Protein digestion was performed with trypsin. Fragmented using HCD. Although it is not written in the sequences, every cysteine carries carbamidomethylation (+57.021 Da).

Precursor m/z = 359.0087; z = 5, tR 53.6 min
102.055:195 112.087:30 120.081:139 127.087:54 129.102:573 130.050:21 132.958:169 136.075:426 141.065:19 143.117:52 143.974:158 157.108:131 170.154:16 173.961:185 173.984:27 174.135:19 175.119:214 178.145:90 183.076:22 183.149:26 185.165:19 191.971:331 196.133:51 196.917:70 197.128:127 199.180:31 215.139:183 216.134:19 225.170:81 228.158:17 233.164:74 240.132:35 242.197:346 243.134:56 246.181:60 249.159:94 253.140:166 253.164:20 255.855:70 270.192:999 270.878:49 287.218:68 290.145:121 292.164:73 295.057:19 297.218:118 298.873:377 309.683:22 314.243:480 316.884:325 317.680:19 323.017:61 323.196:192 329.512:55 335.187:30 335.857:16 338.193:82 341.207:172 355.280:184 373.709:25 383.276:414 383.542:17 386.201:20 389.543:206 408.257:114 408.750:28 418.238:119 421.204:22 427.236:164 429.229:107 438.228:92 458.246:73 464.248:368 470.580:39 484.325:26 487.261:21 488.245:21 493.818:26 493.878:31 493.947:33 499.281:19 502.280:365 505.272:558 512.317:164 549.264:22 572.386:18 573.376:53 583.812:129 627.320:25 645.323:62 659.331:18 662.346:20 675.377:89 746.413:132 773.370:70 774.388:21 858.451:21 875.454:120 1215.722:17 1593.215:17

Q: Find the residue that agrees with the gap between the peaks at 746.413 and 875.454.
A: The spacing comes out at 129.041. That corresponds to glutamate (E), residue mass 129.043.

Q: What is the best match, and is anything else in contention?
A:
* RLIELYKEAGISKDR - 99%

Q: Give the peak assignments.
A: y1+ (175.119), y2+ (290.145), y3+ (418.238), y4+ (505.272), y4++ (253.140), y5++ (309.683), y6+ (675.377), y6++ (338.193), y7+ (746.413), y7++ (373.709), y8+ (875.454), y8++ (438.228), y9++ (502.280), y9+++ (335.187), y10++ (583.812), y10+++ (389.543), y11+++ (427.236), b2+ (270.192), b3+ (383.276), b4+ (512.317), y1-H2O+ (157.108), y4-H2O+ (487.261), y4-NH3+ (488.245), y8-H2O++ (429.229), b2-NH3+ (253.164), b2-NH3++ (127.087), a2+ (242.197), a3+ (355.280), a4+ (484.325), int(IE-CO) (215.139), int(SK) (216.134), int(IE) (243.134), int(YK) (292.164), int(KEAG) (386.201), int(YKE) (421.204), imm(E) (102.055), imm(R-NH3) (112.087), imm(Y) (136.075)

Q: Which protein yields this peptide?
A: Transaldolase (TALDO1, P37837), residues 124 to 138.